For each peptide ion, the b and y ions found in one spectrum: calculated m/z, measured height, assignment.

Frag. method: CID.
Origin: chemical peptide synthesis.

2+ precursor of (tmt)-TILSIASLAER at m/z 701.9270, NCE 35
288.161 3 y5 2+
304.162 2 y2
331.218 48 b1
375.199 8 y3
444.302 52 b2
488.283 6 y4
557.386 50 b3
575.315 18 y5
644.418 46 b4
646.352 44 y6
757.502 30 b5
759.436 26 y7
828.539 57 b6
846.468 100 y8
915.571 26 b7
959.552 92 y9
1028.655 12 b8
1072.636 71 y10
1099.692 38 b9
1228.735 38 b10

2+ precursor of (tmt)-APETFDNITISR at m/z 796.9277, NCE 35
262.151 1 y2
301.207 33 b1
375.235 2 y3
409.722 1 y7 2+
476.283 5 y4
527.303 14 b3
589.367 3 y5
628.350 7 b4
646.828 6 y11 2+
703.410 76 y6
775.419 14 b5
818.437 6 y7
890.446 56 b6
965.505 6 y8
1004.489 8 b7
1066.553 22 y9
1117.573 8 b8
1195.595 3 y10
1218.620 5 b9
1292.648 100 y11
1331.704 4 b10
1418.736 5 b11

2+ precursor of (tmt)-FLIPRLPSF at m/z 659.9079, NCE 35
253.118 5 y2
350.171 28 y3
377.239 40 b1
415.250 4 y7 2+
428.784 72 b5 2+
463.255 9 y4
471.792 12 y8 2+
485.326 17 b6 2+
490.323 64 b2
533.852 6 b7 2+
577.368 22 b8 2+
603.407 100 b3
619.356 3 y5
700.460 2 b4
716.409 78 y6
829.493 35 y7
856.561 7 b5
942.577 61 y8
969.645 3 b6

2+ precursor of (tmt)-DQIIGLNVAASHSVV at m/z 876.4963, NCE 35
345.197 5 b1
441.246 5 y4
442.235 2 y9 2+
473.256 3 b2
528.278 6 y5
586.340 16 b3
599.315 3 y6
640.372 2 y13 2+
670.352 8 y7
699.424 15 b4
704.401 3 y14 2+
724.907 18 b12 2+
756.445 10 b5
768.423 100 b13 2+
769.420 19 y8
817.957 60 b14 2+
869.529 3 b6
883.463 3 y9
983.572 15 b7
996.547 3 y10
1053.569 10 y11
1082.641 21 b8
1153.678 19 b9
1166.653 3 y12
1224.715 32 b10
1311.747 21 b11
1407.795 3 y14

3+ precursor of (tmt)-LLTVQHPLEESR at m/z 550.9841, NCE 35
175.119 2 y1
262.151 20 y2
343.254 1 b1
365.690 26 y6 2+
391.194 4 y3
434.220 17 y7 2+
456.338 3 b2
461.290 53 b6 2+
498.249 2 y8 2+
509.816 2 b7 2+
520.236 11 y4
557.386 7 b3
566.358 5 b8 2+
630.879 5 b9 2+
633.320 8 y5
656.454 11 b4
695.401 30 b10 2+
730.373 100 y6
738.917 3 b11 2+
784.513 59 b5
867.432 9 y7
921.572 10 b6